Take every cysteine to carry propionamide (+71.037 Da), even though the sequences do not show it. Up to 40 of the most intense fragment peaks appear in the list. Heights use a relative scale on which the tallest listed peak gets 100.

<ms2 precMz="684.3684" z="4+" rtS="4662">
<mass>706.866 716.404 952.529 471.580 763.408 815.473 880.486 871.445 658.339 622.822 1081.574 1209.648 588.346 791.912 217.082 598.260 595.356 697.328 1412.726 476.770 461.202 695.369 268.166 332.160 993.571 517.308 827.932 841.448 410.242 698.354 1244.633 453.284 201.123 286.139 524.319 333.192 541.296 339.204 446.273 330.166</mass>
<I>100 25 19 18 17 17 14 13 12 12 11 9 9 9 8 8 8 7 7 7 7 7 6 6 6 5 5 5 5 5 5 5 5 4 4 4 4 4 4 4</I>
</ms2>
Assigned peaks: 333.192 (y3 +ASR), 446.273 (y4 +L), 517.308 (y5 +A), 588.346 (y6 +A), 716.404 (y7 +Q), 815.473 (y8 +V), 952.529 (y9 +H), 476.770 (y9 2+), 1081.574 (y10 +E), 1244.633 (y11 +Y), 622.822 (y11 2+), 658.339 (y12 2+ +A), 1412.726 (y13 +P), 706.866 (y13 2+), 471.580 (y13 3+), 763.408 (y14 2+ +L), 827.932 (y15 2+ +E), 871.445 (y16 2+ +S), 453.284 (b5), 524.319 (b6 +A), 595.356 (b7 +A), 880.486 (b10 +LGD), 993.571 (b11 +L), 1209.648 (b13 +SE), 698.354 (y13-NH3 2+), 201.123 (internal-LS), 217.082 (internal-SE), 268.166 (internal-PAV), 286.139 (internal-LGD), 330.166 (internal-LSE), 332.160 (internal-PAY), 339.204 (internal-PAVA), 410.242 (internal-PAVAA), 461.202 (internal-PAYE), 598.260 (internal-PAYEH), 697.328 (internal-PAYEHV)
Candidates:
1. GKPAVAALGDLSELPAYEHVQAALASR	99%
Modifications: none
Formula: C121H196N34O38
Calculated monoisotopic mass: 2733.4450 Da
Precursor mass error: -0.2 ppm
Intensity explained: 94%
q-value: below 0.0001
Protein: Mitochondrial-processing peptidase subunit alpha (PMPCA, Q0P5M8)
Organism: Bos taurus

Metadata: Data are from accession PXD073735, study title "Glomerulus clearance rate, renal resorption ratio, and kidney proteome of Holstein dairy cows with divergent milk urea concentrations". The sample was obtained from Bos taurus. The sample: strain: German Holstein; material: kidney cortex and medulla; medium: total mixed ration, 15% crude protein. The peptides come from proteins digested with trypsin. MS instrument: Q Exactive HF.